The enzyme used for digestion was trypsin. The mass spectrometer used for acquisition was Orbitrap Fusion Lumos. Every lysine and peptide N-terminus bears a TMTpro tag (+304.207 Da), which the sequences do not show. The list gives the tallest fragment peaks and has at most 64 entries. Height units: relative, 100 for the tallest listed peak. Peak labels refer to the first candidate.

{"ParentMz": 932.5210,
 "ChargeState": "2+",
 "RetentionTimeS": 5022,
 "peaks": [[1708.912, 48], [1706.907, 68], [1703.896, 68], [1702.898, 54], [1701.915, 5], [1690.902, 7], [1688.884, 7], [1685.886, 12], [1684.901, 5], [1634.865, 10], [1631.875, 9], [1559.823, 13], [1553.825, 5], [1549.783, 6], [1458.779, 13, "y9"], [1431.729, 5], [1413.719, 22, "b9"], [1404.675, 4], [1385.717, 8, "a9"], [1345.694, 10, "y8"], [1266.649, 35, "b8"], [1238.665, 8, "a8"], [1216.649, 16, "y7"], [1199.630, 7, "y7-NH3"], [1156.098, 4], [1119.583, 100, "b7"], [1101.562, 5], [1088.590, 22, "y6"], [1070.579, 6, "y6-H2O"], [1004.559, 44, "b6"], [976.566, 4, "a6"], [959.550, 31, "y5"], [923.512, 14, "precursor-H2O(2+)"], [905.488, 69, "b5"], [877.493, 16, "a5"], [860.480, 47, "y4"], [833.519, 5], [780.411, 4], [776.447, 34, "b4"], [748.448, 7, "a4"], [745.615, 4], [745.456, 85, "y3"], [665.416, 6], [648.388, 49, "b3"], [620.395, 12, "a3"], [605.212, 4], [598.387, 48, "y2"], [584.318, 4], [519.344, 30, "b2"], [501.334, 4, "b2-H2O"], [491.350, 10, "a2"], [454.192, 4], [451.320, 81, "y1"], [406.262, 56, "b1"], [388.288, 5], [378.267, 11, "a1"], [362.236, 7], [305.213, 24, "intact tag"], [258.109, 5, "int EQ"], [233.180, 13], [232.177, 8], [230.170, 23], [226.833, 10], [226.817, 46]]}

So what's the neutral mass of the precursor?
1863.027 Da, from (m/z − 1.00728) × 2.

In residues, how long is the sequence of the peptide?
The peptide is 10 residues long.

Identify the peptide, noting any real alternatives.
{"TLEQEVDFFK": 0.99}

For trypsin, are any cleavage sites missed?
Missed cleavages: none.